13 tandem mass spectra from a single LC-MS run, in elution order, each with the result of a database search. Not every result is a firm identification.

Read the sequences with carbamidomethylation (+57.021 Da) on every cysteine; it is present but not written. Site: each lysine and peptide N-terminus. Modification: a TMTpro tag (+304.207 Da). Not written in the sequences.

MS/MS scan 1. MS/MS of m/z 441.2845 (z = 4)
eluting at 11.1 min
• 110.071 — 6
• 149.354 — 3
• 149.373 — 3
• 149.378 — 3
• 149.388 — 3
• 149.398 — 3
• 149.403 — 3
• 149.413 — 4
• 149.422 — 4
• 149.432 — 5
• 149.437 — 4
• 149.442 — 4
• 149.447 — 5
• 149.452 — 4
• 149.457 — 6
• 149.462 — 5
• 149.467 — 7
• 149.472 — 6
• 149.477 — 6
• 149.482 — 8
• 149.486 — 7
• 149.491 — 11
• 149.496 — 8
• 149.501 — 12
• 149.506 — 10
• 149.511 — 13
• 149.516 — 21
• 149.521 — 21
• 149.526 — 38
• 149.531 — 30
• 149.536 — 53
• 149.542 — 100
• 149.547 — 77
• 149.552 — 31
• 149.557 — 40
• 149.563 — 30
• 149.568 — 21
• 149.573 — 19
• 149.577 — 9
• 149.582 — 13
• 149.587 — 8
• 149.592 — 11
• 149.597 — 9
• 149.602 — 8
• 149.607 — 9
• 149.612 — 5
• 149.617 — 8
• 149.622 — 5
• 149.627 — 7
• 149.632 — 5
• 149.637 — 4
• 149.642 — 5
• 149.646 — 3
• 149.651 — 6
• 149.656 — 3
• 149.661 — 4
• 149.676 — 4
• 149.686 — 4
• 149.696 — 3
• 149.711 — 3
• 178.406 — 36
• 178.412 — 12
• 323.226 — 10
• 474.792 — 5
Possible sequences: no confident match

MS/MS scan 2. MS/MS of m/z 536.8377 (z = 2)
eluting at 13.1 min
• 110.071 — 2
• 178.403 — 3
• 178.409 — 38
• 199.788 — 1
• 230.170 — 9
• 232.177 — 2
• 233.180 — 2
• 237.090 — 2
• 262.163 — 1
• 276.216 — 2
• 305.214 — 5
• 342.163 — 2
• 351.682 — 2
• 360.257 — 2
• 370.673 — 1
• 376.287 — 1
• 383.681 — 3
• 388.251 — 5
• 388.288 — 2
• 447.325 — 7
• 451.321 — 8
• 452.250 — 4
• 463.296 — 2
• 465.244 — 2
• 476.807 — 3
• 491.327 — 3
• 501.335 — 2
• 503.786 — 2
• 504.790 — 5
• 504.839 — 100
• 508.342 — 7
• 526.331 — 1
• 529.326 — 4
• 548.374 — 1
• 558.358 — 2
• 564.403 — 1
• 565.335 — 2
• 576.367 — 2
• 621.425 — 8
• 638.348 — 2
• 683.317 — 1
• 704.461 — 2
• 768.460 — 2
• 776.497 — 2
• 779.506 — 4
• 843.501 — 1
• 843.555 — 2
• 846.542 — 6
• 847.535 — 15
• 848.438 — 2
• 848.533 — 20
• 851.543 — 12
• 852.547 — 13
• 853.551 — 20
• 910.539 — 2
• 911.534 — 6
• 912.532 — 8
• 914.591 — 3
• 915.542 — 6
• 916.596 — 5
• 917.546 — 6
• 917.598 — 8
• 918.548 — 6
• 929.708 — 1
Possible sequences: no peptide assigned

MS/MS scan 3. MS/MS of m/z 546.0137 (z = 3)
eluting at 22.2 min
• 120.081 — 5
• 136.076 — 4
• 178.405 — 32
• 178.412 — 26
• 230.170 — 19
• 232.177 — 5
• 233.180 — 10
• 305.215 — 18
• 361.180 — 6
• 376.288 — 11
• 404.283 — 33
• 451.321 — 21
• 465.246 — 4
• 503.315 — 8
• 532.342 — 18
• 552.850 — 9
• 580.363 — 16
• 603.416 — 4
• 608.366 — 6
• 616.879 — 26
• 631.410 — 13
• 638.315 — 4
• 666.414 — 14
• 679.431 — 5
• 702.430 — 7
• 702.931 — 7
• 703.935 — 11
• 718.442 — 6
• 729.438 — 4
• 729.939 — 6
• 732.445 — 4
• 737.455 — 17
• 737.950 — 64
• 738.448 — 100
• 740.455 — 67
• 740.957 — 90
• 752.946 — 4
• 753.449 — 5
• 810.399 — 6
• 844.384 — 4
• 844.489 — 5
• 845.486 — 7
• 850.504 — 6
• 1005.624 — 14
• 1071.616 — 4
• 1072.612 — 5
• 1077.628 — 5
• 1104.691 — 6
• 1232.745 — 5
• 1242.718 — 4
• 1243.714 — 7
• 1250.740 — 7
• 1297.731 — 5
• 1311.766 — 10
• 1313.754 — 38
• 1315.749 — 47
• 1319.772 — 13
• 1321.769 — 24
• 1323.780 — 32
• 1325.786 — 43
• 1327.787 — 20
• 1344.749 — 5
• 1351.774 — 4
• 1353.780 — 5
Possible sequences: no confident match

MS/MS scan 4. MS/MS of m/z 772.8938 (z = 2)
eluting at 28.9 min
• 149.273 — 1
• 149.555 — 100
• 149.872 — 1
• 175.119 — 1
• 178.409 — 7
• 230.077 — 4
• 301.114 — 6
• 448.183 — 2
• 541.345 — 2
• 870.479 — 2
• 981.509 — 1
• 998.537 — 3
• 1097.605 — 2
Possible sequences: no reliable match

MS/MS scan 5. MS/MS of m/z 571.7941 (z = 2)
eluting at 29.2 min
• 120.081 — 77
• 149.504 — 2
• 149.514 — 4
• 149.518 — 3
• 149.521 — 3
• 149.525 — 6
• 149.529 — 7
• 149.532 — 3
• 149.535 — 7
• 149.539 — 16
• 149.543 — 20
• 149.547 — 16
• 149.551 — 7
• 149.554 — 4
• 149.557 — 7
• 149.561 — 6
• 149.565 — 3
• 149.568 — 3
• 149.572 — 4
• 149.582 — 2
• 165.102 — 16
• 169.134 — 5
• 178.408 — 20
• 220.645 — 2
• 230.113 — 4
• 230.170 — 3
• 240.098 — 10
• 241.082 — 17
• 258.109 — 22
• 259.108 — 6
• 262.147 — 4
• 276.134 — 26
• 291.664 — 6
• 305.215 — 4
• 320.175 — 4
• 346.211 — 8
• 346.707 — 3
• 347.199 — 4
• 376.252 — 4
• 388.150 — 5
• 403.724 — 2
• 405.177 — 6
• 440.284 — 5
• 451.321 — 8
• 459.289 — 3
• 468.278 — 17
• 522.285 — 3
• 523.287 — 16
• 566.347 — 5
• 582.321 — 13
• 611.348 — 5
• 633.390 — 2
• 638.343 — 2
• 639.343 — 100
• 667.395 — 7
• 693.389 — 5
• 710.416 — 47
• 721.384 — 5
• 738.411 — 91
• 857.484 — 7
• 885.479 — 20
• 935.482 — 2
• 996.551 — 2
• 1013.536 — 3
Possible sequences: unidentified

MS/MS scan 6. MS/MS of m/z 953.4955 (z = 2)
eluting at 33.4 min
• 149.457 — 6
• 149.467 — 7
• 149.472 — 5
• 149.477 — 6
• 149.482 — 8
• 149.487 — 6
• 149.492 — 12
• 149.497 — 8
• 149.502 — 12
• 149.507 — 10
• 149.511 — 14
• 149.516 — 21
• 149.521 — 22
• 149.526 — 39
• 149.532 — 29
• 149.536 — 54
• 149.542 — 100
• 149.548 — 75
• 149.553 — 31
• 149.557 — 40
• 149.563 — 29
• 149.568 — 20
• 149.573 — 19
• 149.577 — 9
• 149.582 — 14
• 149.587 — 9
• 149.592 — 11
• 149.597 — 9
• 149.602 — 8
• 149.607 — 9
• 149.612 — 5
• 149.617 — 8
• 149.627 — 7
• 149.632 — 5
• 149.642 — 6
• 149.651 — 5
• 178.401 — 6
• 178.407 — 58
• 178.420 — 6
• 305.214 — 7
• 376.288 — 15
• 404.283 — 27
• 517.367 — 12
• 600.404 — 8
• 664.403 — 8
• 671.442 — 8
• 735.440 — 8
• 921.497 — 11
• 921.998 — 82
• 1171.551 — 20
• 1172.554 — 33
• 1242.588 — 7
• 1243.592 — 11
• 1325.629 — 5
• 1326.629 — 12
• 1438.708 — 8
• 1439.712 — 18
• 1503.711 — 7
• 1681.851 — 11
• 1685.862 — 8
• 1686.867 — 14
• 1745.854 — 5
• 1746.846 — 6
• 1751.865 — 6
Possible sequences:
1. VLM[Oxidation]APPSMVNNEQR (90%)
Assignments: [(404.283, "b1"), (1171.551, "y10"), (376.288, "a1"), (517.367, "b2"), (921.497, "precursor-CH4SO²⁺"), (600.404, "b3-CH4SO"), (735.440, "b4"), (671.442, "b4-CH4SO"), (664.403, "b3"), (1438.708, "y13-CH4SO"), (305.214, "cleaved tag"), (1242.588, "y11"), (1325.629, "y12-CH4SO")]

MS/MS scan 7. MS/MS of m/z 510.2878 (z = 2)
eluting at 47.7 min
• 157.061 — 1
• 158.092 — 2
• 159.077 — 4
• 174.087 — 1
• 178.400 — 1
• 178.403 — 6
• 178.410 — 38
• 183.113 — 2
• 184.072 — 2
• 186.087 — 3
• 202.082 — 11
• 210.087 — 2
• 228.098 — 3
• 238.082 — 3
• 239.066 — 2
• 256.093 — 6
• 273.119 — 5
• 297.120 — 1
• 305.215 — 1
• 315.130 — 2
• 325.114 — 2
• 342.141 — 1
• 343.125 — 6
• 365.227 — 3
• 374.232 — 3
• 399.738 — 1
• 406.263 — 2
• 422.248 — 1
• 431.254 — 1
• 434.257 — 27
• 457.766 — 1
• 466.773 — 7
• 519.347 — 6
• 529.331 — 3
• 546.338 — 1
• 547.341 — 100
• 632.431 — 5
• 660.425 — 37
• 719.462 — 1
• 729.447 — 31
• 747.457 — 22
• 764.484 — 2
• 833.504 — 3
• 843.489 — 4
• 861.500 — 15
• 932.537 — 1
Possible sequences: no confident match

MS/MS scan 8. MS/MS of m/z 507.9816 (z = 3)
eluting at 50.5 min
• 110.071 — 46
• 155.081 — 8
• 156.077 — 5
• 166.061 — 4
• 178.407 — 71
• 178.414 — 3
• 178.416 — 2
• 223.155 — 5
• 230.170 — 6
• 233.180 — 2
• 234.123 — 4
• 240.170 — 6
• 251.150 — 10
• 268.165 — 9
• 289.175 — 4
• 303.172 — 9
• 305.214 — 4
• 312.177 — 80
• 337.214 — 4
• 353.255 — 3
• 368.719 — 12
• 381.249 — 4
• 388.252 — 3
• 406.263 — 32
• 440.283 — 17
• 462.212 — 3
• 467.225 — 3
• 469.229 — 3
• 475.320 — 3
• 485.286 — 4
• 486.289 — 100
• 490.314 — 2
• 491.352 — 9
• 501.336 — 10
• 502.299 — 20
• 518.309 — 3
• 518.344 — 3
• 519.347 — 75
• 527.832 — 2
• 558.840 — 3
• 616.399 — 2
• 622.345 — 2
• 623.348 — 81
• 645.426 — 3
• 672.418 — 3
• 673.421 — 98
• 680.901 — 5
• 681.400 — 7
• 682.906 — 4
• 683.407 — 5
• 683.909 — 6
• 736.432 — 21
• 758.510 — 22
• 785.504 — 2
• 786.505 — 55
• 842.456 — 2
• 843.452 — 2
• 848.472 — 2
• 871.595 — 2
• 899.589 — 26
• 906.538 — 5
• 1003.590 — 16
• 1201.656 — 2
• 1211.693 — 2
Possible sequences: not identified

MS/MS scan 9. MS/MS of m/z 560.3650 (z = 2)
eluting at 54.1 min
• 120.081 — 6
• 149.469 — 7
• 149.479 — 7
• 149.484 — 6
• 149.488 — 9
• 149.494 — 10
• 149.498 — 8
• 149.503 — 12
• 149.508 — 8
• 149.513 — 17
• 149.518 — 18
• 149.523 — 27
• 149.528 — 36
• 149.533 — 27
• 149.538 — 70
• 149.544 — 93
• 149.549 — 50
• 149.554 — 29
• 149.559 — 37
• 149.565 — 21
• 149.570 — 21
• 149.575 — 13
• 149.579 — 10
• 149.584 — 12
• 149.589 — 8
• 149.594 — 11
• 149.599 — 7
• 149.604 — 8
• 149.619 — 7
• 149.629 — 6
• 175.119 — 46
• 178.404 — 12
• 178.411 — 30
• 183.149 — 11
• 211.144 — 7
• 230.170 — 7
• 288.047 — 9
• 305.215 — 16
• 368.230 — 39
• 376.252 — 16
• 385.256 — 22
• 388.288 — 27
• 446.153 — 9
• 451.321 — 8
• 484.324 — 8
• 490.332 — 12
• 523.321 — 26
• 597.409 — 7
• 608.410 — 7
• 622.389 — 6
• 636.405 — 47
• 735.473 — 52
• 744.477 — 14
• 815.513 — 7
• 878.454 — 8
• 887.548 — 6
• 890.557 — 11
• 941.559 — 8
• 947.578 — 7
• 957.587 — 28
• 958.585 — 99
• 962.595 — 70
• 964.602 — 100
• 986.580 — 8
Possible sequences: no peptide assigned

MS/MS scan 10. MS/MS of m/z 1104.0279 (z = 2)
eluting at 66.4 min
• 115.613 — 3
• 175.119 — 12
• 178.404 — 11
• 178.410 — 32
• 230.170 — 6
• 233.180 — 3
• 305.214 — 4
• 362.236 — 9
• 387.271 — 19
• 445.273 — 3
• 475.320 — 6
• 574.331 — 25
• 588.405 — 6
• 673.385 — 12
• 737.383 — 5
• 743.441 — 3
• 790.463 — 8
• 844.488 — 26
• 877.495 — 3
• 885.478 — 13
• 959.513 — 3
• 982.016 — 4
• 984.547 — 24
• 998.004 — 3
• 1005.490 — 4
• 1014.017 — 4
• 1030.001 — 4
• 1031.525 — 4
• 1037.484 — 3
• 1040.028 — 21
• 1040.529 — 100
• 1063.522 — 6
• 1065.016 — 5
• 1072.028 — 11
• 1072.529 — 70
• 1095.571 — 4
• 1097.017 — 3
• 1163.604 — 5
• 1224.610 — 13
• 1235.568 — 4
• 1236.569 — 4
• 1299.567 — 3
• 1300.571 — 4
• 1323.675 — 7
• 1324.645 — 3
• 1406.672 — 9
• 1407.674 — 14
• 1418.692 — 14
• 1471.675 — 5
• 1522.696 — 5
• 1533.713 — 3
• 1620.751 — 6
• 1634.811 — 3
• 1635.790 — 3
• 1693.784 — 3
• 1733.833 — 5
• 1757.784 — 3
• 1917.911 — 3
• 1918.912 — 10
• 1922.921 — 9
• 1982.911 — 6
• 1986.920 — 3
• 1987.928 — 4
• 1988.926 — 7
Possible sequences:
1. GM[Oxidation]LDM[Oxidation]CGFDTGALDVIR (90%)
Assignments: [(844.488, "y8"), (387.271, "y3"), (1407.674, "y13-CH4SO iso1"), (673.385, "b4-CH4SO"), (175.119, "y1"), (1072.028, "precursor-CH4SO²⁺"), (362.236, "b1"), (1406.672, "y13-CH4SO"), (737.383, "b4"), (1163.604, "y11"), (305.214, "cleaved tag"), (1300.571, "b9-CH4SO iso1"), (959.513, "y9"), (743.441, "y7"), (1299.567, "b9-CH4SO"), (445.273, "b2-CH4SO")]
Probably mixed in: GLLSDSMTDVPVDTGVAAR, charge 2, m/z 1104.58; its peaks: b2 475.320, y6 574.331, b3 588.405, b5 790.463, b6 877.495, y9 885.478, y10 984.547, b9 1224.610, b10 1323.675, y14 1418.692, y15 1533.713, y16 1620.751, y17 1733.833

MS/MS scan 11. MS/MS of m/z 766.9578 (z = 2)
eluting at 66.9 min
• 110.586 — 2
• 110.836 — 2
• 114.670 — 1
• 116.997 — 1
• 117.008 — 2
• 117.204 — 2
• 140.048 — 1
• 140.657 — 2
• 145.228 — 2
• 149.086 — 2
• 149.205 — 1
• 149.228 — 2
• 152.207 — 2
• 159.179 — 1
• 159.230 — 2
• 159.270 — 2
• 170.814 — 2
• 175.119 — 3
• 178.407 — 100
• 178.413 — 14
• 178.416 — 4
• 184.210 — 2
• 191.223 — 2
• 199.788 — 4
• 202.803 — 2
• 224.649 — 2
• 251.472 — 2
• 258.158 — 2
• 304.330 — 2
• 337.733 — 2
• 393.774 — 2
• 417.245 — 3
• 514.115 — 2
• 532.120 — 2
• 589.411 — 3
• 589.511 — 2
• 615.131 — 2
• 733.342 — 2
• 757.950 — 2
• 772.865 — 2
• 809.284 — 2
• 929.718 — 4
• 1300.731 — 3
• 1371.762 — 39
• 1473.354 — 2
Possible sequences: unknown

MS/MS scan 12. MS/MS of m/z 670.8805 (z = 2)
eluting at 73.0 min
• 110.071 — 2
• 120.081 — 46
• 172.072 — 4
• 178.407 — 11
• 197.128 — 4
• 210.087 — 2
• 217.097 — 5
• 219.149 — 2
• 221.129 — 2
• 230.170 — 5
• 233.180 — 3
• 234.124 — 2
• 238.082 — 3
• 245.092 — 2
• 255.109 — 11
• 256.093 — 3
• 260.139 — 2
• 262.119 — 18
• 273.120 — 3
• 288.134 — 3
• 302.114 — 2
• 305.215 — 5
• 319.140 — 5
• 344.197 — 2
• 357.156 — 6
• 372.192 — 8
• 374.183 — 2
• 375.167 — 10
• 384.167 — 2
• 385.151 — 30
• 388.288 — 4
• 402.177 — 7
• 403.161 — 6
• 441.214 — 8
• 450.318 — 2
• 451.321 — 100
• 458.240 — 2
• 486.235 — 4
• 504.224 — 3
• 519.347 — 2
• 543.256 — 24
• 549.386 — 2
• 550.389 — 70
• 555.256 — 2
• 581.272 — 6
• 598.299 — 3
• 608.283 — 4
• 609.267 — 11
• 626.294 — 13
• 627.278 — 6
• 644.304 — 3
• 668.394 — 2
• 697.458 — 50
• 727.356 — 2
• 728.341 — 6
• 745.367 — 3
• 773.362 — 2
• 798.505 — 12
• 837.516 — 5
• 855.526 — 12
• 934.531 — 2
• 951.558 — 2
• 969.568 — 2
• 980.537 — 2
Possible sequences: no reliable match

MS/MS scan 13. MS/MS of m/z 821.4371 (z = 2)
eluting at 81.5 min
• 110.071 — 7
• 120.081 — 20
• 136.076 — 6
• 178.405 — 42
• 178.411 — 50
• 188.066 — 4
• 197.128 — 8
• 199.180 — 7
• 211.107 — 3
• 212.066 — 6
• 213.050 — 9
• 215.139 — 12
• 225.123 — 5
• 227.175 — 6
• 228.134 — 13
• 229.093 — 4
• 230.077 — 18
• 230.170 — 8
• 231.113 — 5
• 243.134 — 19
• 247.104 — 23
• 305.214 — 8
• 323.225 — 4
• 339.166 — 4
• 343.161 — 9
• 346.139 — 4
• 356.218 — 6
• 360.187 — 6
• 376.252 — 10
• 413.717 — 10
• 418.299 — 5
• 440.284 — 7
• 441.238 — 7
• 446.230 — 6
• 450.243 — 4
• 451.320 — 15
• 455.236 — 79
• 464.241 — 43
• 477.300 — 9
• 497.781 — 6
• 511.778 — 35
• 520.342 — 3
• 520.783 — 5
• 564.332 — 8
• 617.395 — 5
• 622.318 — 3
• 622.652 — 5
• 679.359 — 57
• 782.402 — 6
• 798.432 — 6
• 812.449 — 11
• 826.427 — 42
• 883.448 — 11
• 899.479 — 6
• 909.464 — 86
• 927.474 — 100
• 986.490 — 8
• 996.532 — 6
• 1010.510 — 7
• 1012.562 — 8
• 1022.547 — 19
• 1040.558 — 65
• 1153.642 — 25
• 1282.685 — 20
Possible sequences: no reliable match

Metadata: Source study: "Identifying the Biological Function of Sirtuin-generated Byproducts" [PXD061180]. organism=Homo sapiens. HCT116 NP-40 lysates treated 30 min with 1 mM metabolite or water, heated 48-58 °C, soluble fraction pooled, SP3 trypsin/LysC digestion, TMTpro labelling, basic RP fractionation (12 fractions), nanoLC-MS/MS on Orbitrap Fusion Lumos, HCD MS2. Protease for the digest: trypsin. How were the spectra acquired? On Orbitrap Fusion Lumos, using HCD.